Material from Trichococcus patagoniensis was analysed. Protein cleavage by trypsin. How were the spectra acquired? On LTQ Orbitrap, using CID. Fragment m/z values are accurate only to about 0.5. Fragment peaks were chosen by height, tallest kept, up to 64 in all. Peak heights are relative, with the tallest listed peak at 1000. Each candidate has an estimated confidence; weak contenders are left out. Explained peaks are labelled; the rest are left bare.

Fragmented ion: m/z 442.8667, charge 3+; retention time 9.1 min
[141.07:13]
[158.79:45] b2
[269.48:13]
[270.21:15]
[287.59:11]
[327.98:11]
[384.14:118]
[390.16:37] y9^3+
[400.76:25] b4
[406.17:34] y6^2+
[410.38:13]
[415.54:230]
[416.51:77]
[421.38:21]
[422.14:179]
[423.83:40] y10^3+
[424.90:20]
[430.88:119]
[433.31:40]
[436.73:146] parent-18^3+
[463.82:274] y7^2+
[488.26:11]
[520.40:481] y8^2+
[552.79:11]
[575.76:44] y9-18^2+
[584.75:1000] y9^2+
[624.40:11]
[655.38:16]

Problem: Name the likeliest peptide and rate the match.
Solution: {"GTELDRGM[+15.9949]M[+15.9949]ER": "99%"}

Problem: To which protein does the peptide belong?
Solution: DNA-directed RNA polymerase subunit beta (rpoB, A0A2T5IJE2), residues 312 to 322.